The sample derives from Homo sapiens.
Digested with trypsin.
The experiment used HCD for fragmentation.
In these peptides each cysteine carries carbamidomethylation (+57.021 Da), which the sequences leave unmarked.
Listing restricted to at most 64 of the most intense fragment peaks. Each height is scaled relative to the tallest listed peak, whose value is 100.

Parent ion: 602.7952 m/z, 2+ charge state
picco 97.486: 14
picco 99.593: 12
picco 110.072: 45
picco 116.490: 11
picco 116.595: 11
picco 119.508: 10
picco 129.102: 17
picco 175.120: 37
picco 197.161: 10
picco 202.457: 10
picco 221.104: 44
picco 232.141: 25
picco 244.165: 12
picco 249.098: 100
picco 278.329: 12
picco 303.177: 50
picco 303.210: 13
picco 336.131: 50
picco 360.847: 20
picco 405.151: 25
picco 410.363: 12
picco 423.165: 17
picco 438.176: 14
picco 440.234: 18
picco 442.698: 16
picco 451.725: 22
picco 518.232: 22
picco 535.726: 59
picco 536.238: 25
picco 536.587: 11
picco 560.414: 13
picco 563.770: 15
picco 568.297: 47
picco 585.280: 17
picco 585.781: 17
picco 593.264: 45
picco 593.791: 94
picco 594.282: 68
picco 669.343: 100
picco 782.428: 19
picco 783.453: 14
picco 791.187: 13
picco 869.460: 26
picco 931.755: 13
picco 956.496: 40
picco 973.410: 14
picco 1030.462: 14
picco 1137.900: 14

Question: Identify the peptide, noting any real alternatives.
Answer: (-17.03)-QHSSLTQHQR - confident, 99%

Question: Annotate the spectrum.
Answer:
- 249.098: b2
- 669.343: y5
- 593.791: prec-H2O(2+)
- 594.282: prec-NH3(2+)
- 336.131: b3
- 303.177: y2
- 568.297: y4
- 110.072: imm(H)
- 221.104: a2
- 956.496: y8
- 175.120: y1
- 869.460: y7
- 405.151: b4-H2O
- 536.238: b5
- 518.232: b5-H2O
- 782.428: y6
- 440.234: y3
- 423.165: b4
- 442.698: b8-H2O(2+)
- 1030.462: b9

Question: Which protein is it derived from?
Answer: Zinc finger protein 397 (ZNF397, Q8NF99), residues 296 to 305.

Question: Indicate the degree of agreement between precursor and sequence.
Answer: The computed m/z is 602.7945; the error is therefore +1.1 ppm.

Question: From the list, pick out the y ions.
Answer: y1, y2, y3, y4, y5, y6, y7 and y8.

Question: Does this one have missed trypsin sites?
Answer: No, none.